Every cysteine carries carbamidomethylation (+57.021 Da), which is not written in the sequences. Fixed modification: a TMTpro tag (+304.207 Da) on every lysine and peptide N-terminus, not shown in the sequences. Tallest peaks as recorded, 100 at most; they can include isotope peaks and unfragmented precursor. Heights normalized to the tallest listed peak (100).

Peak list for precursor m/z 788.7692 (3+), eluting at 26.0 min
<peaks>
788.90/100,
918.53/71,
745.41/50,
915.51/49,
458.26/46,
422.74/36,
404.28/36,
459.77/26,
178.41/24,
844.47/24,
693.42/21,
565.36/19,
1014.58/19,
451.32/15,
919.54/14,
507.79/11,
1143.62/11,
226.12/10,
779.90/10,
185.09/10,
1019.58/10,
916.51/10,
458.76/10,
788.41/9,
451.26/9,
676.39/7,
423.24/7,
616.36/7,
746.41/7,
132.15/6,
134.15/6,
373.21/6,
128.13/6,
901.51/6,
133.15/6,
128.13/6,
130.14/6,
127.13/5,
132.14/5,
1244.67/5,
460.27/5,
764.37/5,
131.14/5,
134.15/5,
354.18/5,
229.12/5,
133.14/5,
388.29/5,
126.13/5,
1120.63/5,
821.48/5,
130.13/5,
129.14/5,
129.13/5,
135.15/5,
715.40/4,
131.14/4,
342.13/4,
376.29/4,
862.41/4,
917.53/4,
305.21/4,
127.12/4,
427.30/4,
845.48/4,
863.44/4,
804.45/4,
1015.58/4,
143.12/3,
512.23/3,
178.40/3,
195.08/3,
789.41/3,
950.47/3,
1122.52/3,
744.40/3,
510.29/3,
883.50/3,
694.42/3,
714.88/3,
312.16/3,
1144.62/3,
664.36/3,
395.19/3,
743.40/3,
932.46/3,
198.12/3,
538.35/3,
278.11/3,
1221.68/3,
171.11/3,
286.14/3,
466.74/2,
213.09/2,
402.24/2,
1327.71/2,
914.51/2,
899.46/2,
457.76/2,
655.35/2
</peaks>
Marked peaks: 918.53: y5, 745.41: b4, 915.51: b6, 404.28: b1, 459.77: y5²⁺, 844.47: b5, 693.42: y3, 565.36: y2, 1014.58: b7, 451.32: y1, 919.54: y5+i, 1143.62: b8, 226.12: int. PQ, 185.09: int. PD-CO, 1019.58: y6, 916.51: b6+i, 451.26: y5-NH3²⁺, 676.39: y3-NH3, 616.36: b3, 746.41: b4+i, 132.15: tag reporter, 134.15: tag reporter, 128.13: tag reporter, 901.51: y5-NH3, 133.15: tag reporter, 128.13: tag reporter, 130.14: tag reporter, 127.13: tag reporter, 132.14: tag reporter, 1244.67: b9, 460.27: y5²⁺+i, 131.14: tag reporter, 134.15: tag reporter, 354.18: int. PQQ, 229.12: int. EV, 133.14: tag reporter, 126.13: tag reporter, 1120.63: y7, 821.48: y4, 130.13: tag reporter, 129.14: tag reporter, 129.13: tag reporter, 135.15: tag reporter, 131.14: tag reporter, 342.13: int. PDE, 376.29: a1, 305.21: tag ion, 127.12: tag reporter, 845.48: b5+i, 804.45: y4-NH3, 1015.58: b7+i, 143.12: int. VA-CO, 512.23: int. PDEVA, 510.29: y6²⁺, 694.42: y3+i, 1144.62: b8+i, 198.12: int. PQ-CO, 1221.68: y8, 171.11: int. VA, 213.09: int. PD, 1327.71: b10-H2O
Best match: VPDEVAVETTTPQQNK
Match probability: 99%
Modifications: only the fixed ones
Elemental formula: C90[13C]14H172N22[15N]4O35
Precursor mass error: +1.2 ppm
Bonds covered: 14 of 15
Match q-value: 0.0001
From protein: Isoform 2 of CBP80/20-dependent translation initiation factor (CTIF, O43310-2)
Order not shown by the fragments: P2-D3
Likely co-fragmented peptide: SDEQVSICLECNSSK [z=3] - 538.35: y2, 764.37: b4, 863.44: b5, 899.46: y5, 950.47: b6

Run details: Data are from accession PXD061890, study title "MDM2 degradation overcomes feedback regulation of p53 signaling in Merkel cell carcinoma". Sample source (organism): Homo sapiens. The peptides come from proteins digested with trypsin. For these measurements the instrument was Orbitrap Fusion Lumos and fragmentation was done by HCD.